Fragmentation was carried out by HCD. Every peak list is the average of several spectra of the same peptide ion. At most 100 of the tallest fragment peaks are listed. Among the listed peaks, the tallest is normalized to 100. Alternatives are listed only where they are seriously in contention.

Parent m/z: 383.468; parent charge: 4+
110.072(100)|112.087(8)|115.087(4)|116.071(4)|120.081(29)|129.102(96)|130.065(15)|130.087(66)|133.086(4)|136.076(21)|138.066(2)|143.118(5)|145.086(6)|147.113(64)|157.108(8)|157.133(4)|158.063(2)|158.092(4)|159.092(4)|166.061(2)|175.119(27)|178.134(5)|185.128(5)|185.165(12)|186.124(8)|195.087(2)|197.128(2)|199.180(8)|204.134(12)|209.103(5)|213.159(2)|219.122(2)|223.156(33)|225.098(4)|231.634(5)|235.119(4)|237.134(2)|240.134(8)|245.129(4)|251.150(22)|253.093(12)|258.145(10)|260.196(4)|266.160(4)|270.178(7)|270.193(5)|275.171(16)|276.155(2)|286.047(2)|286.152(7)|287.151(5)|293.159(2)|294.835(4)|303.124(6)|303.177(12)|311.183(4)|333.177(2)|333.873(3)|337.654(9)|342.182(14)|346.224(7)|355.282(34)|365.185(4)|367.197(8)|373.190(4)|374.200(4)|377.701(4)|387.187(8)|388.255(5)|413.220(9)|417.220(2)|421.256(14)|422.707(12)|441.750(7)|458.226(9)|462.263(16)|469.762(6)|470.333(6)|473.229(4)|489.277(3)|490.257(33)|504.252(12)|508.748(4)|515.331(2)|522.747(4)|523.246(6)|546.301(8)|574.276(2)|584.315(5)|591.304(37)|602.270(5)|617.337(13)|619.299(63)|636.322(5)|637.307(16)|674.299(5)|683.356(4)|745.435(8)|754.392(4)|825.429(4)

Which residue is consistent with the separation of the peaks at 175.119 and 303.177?
Here the gap is 128.058, a match for glutamine (Q) with its residue mass of 128.059.

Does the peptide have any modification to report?
No, nothing to report.

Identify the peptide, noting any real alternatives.
#1 HILGLDHKISNQR: 99%

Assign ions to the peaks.
110.072 Imm-H, 112.087 Imm-R-NH3, 157.108 y1-H2O, 158.092 y1-NH3, 175.119 y1, 223.156 a2, 251.150 b2, 286.152 y2-NH3, 294.835 y7^3, 303.177 y2, 333.177 y8^3, 346.224 b3-H2O, 417.220 y3, 421.256 b4, 441.750 y7^2, 490.257 y8-H2O^2, 504.252 y4, 584.315 y10^2, 617.337 y5, 745.435 y6

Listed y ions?
y1, y2, y3, y4, y5, y6, y7, y8 and y10.

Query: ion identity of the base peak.
The ion Imm-H gives the peak at m/z 110.072; it corresponds to the immonium ion of histidine.